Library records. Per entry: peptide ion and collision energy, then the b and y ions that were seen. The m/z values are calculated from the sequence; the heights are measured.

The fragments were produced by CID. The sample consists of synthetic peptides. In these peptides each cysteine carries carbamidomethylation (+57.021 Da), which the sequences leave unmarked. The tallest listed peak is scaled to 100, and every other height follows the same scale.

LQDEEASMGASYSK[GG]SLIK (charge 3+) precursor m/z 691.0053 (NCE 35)
915.433, 100 = y16++
857.919, 14 = y15++
789.483, 13 = y6+
906.409, 13 = b16++
728.877, 11 = y13++
793.398, 11 = y14++
242.150, 10 = b2+
979.462, 7 = y17++
460.313, 6 = y4+
584.322, 6 = y10++
952.546, 6 = y7+
649.842, 5 = y11++
702.451, 5 = y5+
1039.578, 5 = y8+
520.293, 4 = y8++
1167.637, 4 = y10+
357.177, 3 = b3+
773.331, 3 = b7+
806.351, 3 = b14++
849.867, 3 = b15++
904.372, 3 = b8+
962.951, 3 = b17++
476.777, 2 = y7++
486.219, 2 = b4+
555.811, 2 = y9++
615.262, 2 = b5+
1032.430, 2 = b10+
260.197, 1 = y2+
373.281, 1 = y3+
395.245, 1 = y6++
961.393, 1 = b9+
1110.615, 1 = y9+

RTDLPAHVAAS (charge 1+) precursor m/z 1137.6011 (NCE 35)
1032.558, 100 = b10+
373.183, 54 = b3+
765.425, 53 = y8+
486.267, 33 = b4+
961.521, 21 = b9+
890.484, 14 = b8+
791.416, 12 = b7+
654.357, 11 = b6+
880.452, 11 = y9+
981.500, 10 = y10+
652.341, 9 = y7+
484.251, 4 = y5+
583.320, 2 = b5+

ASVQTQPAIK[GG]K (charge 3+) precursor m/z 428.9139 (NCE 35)
335.716, 100 = y5++
563.833, 53 = y9++
670.425, 51 = y5+
502.335, 39 = y3+
514.298, 23 = y8++
615.310, 22 = b6+
386.203, 16 = b4+
389.251, 16 = y2+
450.269, 12 = y7++
607.349, 10 = y10++
159.076, 6 = b2+
573.372, 6 = y4+
399.745, 5 = y6++
487.251, 5 = b5+
258.145, 4 = b3+
569.814, 4 = b10++
783.400, 4 = b8+
147.113, 3 = y1+
251.671, 2 = y3++
195.129, 1 = y2++
712.362, 1 = b7+

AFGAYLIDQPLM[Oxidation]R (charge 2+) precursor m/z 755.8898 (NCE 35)
532.291, 100 = y4+
775.377, 95 = y6+
888.461, 71 = y7+
979.488, 63 = b9+
660.350, 47 = y5+
623.319, 46 = b6+
1001.545, 44 = y8+
736.403, 40 = b7+
851.430, 23 = b8+
1164.608, 22 = y9+
510.235, 16 = b5+
582.808, 12 = y9++
646.837, 11 = y11++
720.371, 9 = y12++
276.134, 5 = b3+
1336.661, 5 = b12+
347.171, 4 = b4+
322.154, 3 = y2+
618.326, 3 = y10++
1189.625, 3 = b11+
1292.667, 2 = y11+
1076.541, 1 = b10+

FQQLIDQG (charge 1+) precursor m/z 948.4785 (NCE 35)
873.446, 100 = b7+
630.361, 69 = b5+
745.388, 42 = b6+
517.277, 24 = b4+
673.352, 18 = y6+
404.193, 9 = b3+
545.293, 7 = y5+
276.134, 2 = b2+
432.209, 2 = y4+
801.410, 2 = y7+

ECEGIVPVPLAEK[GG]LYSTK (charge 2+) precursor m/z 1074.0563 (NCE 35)
1459.816, 100 = y12+
1263.694, 35 = y10+
1558.884, 20 = y13+
688.297, 11 = b6+
589.229, 6 = b5+
884.418, 6 = b8+
1053.557, 4 = y8+
632.351, 3 = y10++
779.946, 3 = y13++
864.998, 3 = y15++
929.520, 3 = y16++
982.520, 3 = y7+
498.256, 2 = y4+
730.411, 2 = y12++
785.350, 2 = b7+
853.478, 2 = y6+
1362.763, 2 = y11+
611.340, 1 = y5+
1728.990, 1 = y15+

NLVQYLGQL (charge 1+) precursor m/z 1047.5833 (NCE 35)
916.489, 100 = b8+
731.409, 65 = b6+
721.388, 27 = y6+
618.325, 25 = b5+
788.430, 21 = b7+
593.329, 17 = y5+
820.456, 10 = y7+
455.261, 3 = b4+
327.203, 2 = b3+
430.266, 2 = y4+
933.540, 2 = y8+

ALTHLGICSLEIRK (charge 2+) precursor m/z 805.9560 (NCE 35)
1075.593, 100 = y9+
663.372, 40 = y11++
713.895, 37 = y12++
905.487, 36 = y7+
536.319, 34 = b5+
732.903, 31 = b13++
1188.677, 30 = y10+
706.425, 19 = b7+
1195.614, 18 = b11+
416.298, 16 = y3+
423.235, 16 = b4+
1018.571, 13 = y8+
593.341, 11 = b6+
745.457, 11 = y6+
545.341, 7 = y4+
594.842, 6 = y10++
1308.698, 6 = b12+
770.437, 5 = y13++
866.455, 5 = b8+
303.214, 4 = y2+
509.789, 4 = y8++
654.853, 4 = b12++
658.425, 4 = y5+
1066.571, 4 = b10+
1325.736, 4 = y11+
538.300, 2 = y9++
953.487, 2 = b9+
1426.783, 1 = y12+

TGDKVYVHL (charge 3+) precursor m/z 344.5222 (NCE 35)
465.756, 100 = y8++
437.245, 21 = y7++
531.293, 9 = y4+
450.732, 7 = b8++
332.669, 5 = b6++
368.229, 5 = y3+
266.150, 4 = y4++
379.732, 4 = y6++
315.684, 3 = y5++
159.076, 2 = b2+
269.161, 2 = y2+
402.198, 2 = b4+
630.361, 2 = y5+
132.102, 1 = y1+
251.137, 1 = b5++
501.267, 1 = b5+

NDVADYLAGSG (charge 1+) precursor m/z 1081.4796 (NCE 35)
1006.448, 100 = b10+
862.394, 63 = b8+
791.357, 47 = b7+
919.416, 31 = b9+
678.273, 19 = b6+
567.277, 4 = y6+
682.304, 4 = y7+
753.341, 4 = y8+
852.410, 2 = y9+
404.214, 1 = y5+
515.210, 1 = b5+

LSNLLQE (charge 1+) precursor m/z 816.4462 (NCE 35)
541.334, 100 = b5+
669.393, 88 = b6+
428.250, 34 = b4+
315.166, 14 = b3+
389.203, 12 = y3+
616.330, 10 = y5+
276.119, 6 = y2+
502.287, 4 = y4+
703.362, 2 = y6+